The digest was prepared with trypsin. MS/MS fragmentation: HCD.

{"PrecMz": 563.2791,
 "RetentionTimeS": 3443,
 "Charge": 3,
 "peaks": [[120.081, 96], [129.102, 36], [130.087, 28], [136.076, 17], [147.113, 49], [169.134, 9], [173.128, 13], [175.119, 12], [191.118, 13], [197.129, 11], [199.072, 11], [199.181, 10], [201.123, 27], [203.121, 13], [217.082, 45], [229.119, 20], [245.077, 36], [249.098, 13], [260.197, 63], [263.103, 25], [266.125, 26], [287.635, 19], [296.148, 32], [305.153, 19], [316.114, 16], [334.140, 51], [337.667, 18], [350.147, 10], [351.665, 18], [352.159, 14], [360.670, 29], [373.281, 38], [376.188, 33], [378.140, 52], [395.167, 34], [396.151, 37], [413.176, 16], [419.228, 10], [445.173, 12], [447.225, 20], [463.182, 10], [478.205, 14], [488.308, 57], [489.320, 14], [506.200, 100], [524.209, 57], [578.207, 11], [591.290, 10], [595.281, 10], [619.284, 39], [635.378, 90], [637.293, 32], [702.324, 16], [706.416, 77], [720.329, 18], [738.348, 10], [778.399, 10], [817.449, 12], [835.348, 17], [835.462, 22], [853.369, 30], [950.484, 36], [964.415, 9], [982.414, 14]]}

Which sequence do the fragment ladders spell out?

Precursor m/z = 563.2791, charge = 3+, neutral mass = 1686.815 Da.

For the y series, read from the C-terminus and start from water plus a proton (19.018):
y1 147.113: +128.095 = K
y2 260.197: +113.084 = L/I
y3 373.281: +113.084 = L/I
y4 488.308: +115.027 = D
y5 635.378: +147.070 = F
y6 706.416: +71.038 = A
y7 835.462: +129.046 = E
y8 950.484: +115.022 = D
Last y ion to whole peptide (MH+): 737.34 = a stretch of undetermined residues

Beginning at a proton (1.007), read the b ions from the N-terminus:
b? 396.151: +395.144 = a stretch of undetermined residues
b? 524.209: +128.058 = Q
b? 637.293: +113.084 = L/I
b? 738.348: +101.055 = T
b? 853.369: +115.021 = D
b? 982.414: +129.045 = E

So far the sequence reads [gap 395.144]QLTDEAFDLLK, with masses in place of the unread parts. Read L as L or I.

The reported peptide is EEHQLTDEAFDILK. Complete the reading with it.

The gap of 395.144 is EEH, calculated 395.144.
Whole peptide: calculated 1686.810 Da, measured 1686.815.

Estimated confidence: 99%
Fragment annotation:
506.200 b(4)-H2O
120.081 imm F
635.378 y(5)
706.416 y(6)
260.197 y(2)
488.308 y(4)
524.209 b(4)
378.140 b(3)-H2O
334.140 internal AFD
147.113 y(1)
217.082 internal TD
619.284 b(5)-H2O
373.281 y(3)
396.151 b(3)
245.077 internal DE
950.484 y(8)
129.102 y(1)-H2O
395.167 internal EHQ
376.188 internal FDI
637.293 b(5)
853.369 b(7)
360.670 b(6)-H2O^2
130.087 y(1)-NH3
201.123 internal DI-CO
266.125 internal HQ
263.103 internal FD
835.462 y(7)
447.225 internal AFDI
229.119 internal DI
720.329 b(6)-H2O
316.114 internal DEA
982.414 b(8)
817.449 y(7)-H2O
199.072 internal TD-H2O
463.182 internal DEAF
738.348 b(6)